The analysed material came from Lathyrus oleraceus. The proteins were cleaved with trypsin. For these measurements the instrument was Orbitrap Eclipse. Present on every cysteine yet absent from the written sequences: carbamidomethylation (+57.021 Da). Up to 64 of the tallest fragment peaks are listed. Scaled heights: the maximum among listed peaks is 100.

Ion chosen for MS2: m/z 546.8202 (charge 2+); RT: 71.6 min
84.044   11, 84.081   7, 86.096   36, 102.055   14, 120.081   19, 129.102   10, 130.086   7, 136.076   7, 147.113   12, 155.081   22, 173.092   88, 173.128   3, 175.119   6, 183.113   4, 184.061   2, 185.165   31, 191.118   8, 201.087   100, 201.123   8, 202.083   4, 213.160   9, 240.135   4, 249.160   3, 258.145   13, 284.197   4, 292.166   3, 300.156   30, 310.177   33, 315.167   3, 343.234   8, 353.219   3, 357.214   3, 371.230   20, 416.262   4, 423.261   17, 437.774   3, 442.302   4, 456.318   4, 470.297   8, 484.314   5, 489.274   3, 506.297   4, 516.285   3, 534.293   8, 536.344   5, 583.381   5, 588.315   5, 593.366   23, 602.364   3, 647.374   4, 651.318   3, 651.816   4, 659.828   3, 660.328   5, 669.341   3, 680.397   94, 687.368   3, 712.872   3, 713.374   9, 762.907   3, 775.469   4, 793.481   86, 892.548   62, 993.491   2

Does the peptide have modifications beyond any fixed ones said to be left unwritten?
No modifications to list.

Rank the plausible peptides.
1) AEVLSGLLYK (confidence 0.99)

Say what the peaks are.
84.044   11 imm E-H2O, 84.081   7 imm K-NH3, 86.096   36 imm L/I, 102.055   14 imm E, 120.081   19 unknown, 129.102   10 y1-H2O, 130.086   7 y1-NH3, 136.076   7 imm Y, 147.113   12 y1, 155.081   22 unknown, 173.092   88 a2, 173.128   3 int LS-CO, 175.119   6 unknown, 183.113   4 int LS-H2O, 184.061   2 unknown, 185.165   31 int VL-CO, 191.118   8 unknown, 201.087   100 b2, 201.123   8 int LS, 202.083   4 unknown, 213.160   9 int VL, 240.135   4 int LSG-H2O, 249.160   3 unknown, 258.145   13 int LSG, 284.197   4 int GLL, 292.166   3 y2-H2O, 300.156   30 b3, 310.177   33 y2, 315.167   3 unknown, 343.234   8 unknown, 353.219   3 unknown, 357.214   3 int VLSG, 371.230   20 int LSGL, 416.262   4 unknown, 423.261   17 y3, 437.774   3 y8-H2O++, 442.302   4 unknown, 456.318   4 unknown, 470.297   8 unknown, 484.314   5 unknown, 489.274   3 unknown, 506.297   4 unknown, 516.285   3 unknown, 534.293   8 unknown, 536.344   5 y4, 583.381   5 unknown, 588.315   5 unknown, 593.366   23 y5, 602.364   3 unknown, 647.374   4 unknown, 651.318   3 unknown, 651.816   4 unknown, 659.828   3 unknown, 660.328   5 unknown, 669.341   3 unknown, 680.397   94 y6, 687.368   3 unknown, 712.872   3 unknown, 713.374   9 unknown, 762.907   3 unknown, 775.469   4 y7-H2O, 793.481   86 y7, 892.548   62 y8, 993.491   2 unknown

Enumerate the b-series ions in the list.
b2 and b3.

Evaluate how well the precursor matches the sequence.
Calculation gives m/z 546.8186, hence an error of +2.9 ppm.

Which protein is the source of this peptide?
N-acetyltransferase domain-containing protein (KIW84_074705, A0A9D4ZYH3, Pisum sativum), residues 133 to 142.

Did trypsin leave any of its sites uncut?
No, none.